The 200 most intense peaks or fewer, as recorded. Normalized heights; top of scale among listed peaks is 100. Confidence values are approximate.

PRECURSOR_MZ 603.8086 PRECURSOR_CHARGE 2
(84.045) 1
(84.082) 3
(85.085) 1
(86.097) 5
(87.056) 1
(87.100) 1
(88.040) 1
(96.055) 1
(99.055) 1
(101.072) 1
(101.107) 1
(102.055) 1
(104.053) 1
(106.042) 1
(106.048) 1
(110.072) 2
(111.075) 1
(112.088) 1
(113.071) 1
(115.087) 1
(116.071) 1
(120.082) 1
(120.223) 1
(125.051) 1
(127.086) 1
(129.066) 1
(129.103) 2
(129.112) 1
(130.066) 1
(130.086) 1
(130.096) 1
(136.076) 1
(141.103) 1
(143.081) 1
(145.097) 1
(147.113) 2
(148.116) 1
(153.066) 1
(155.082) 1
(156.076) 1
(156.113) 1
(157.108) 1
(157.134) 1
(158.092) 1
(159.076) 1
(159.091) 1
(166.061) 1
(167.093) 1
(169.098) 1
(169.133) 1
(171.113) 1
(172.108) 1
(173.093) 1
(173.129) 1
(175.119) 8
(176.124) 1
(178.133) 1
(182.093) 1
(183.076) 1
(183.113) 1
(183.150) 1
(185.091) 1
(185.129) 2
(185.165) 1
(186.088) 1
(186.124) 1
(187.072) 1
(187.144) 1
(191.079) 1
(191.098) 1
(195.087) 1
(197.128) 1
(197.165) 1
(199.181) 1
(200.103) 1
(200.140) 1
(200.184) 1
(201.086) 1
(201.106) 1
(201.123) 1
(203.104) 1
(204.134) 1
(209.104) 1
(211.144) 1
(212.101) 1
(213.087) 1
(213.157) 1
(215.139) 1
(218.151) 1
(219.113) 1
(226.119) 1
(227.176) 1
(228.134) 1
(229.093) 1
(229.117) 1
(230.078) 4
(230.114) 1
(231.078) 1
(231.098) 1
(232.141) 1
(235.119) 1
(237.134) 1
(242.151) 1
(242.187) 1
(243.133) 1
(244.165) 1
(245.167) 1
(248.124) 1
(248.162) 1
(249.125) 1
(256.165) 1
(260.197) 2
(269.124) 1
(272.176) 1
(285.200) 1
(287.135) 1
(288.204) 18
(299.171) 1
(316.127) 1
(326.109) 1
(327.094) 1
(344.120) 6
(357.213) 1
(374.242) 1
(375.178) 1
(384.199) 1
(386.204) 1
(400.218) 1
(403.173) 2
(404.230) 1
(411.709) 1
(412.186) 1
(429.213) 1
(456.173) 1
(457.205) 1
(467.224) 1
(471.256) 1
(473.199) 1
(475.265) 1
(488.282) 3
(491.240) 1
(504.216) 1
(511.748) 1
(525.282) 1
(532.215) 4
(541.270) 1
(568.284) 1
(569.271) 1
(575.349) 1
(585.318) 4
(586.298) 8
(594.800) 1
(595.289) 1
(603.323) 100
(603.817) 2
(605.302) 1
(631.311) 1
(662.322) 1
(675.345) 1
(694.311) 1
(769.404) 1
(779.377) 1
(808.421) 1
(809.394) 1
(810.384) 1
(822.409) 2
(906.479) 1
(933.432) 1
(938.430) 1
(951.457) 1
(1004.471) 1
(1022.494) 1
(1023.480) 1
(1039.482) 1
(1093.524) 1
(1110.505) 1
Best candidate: IAAEFADEGRK
How sure: firm, 99%
Molecular formula: C52H83N15O18 | Intensity explained: 15% | Bond coverage: 6 of 10 | Source protein: Erythronolide synthase, modules 1 and 2 (eryA4, A0ABY3YT70) | Residues: 7065-7075 | Precursor neutral mass: 1205.603 Da | Residues whose order the peaks leave open: A6-R10
Marked peaks:
E-H2O immonium	84.045
K-NH3 immonium	84.082
K-NH3 immonium 13C	85.085
L/I immonium	86.097
L/I immonium 13C	87.100
D immonium	88.040
K immonium	101.107
E immonium	102.055
R-NH3 immonium	112.088
F immonium	120.082
y1-H2O	129.103
R immonium	129.112
y1-NH3	130.086
y1	147.113
y1 13C	148.116
a2	157.134
b2	185.129
b3	256.165
y7(2+)	411.709
y8-H2O(2+)	467.224
y9(2+)	511.748
y5-H2O	586.298
p-H2O(2+)	594.800
p-NH3(2+)	595.289
y6	675.345
y7	822.409
y8-H2O	933.432
y8	951.457
y9-H2O	1004.471
y9	1022.494
y10	1093.524

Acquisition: The sample was taken from Streptomyces rimosus subsp. rimosus. Sample details: material: cells. Protease used: trypsin. Instrument | Q Exactive HF. The peak lists were processed by MaxQuant, which moves fragments of known charge to their 1+ m/z.